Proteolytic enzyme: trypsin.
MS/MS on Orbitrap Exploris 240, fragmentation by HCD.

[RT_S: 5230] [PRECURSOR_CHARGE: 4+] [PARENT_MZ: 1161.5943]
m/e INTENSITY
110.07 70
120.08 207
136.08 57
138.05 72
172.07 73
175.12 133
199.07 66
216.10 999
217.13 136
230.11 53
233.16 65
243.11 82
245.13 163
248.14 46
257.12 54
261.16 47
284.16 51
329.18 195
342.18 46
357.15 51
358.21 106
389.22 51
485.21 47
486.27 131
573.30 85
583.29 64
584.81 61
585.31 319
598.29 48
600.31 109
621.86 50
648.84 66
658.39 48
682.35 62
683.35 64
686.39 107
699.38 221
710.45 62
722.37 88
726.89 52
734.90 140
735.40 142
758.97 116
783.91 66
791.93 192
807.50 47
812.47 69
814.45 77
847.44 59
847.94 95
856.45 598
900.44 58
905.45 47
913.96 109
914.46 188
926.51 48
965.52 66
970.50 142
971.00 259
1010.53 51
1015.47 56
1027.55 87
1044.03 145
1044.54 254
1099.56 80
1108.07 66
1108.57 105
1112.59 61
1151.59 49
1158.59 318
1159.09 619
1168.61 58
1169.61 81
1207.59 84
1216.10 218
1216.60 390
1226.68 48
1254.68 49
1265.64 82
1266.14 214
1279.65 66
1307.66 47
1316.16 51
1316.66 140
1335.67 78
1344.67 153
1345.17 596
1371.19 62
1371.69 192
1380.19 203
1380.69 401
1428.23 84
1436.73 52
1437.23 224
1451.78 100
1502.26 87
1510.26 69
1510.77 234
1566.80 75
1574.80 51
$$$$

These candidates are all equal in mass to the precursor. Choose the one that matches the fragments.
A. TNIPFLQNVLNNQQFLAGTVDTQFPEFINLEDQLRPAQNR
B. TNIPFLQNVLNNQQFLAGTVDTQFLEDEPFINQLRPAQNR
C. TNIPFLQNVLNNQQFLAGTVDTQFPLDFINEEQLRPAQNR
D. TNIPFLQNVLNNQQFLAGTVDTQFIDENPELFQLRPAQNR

The answer is TNIPFLQNVLNNQQFLAGTVDTQFIDENPELFQLRPAQNR, option D. How many b and y ions match? 21 for A, 22 for B, 20 for C and 25 for D.

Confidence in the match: 99%
What each peak is: 175.12 is y1 | 585.31 is y5 | 621.86 is y10++ | 734.90 is y12++ | 791.93 is y13++ | 856.45 is y14++ | 913.96 is y15++ | 970.50 is y16++ | 1044.03 is y17++ | 1108.07 is y18++ | 1158.59 is y19++ | 1216.10 is y20++ | 1265.64 is y21++ | 1316.16 is y22++ | 1344.67 is y23++ | 1380.19 is y24++ | 1436.73 is y25++ | 1510.26 is y26++ | 216.10 is b2 | 329.18 is b3 | 573.30 is b5 | 686.39 is b6 | 814.45 is b7 | 1027.55 is b9 | 1254.68 is b11 | 965.52 is y8-NH3 | 1112.59 is y9-NH3 | 1451.78 is y12-NH3 | 847.44 is y14-H2O++ | 847.94 is y14-NH3++ | 905.45 is y15-NH3++ | 1099.56 is y18-NH3++ | 1207.59 is y20-NH3++ | 1307.66 is y22-NH3++ | 1335.67 is y23-H2O++ | 1371.19 is y24-H2O++ | 1371.69 is y24-NH3++ | 1428.23 is y25-NH3++ | 199.07 is b2-NH3 | 1010.53 is b9-NH3 | 658.39 is a6 | 1226.68 is a11 | 217.13 is int. PF-CO | 230.11 is int. TQ | 233.16 is int. FL-CO | 243.11 is int. QN | 245.13 is int. PF | 257.12 is int. QQ | 261.16 is int. FL | 342.18 is int. QNV | 357.15 is int. NNQ | 358.21 is int. IPF | 389.22 is int. FLQ | 485.21 is int. NNQQ | 486.27 is int. PFLQ | 600.31 is int. PFLQN | 699.38 is int. PFLQNV | 120.08 is immonium F | 735.40 is y12++ 13C | 914.46 is y15++ 13C | 971.00 is y16++ 13C | 1044.54 is y17++ 13C | 1108.57 is y18++ 13C | 1159.09 is y19++ 13C | 1216.60 is y20++ 13C | 1266.14 is y21++ 13C | 1316.66 is y22++ 13C | 1380.69 is y24++ 13C | 1510.77 is y26++ 13C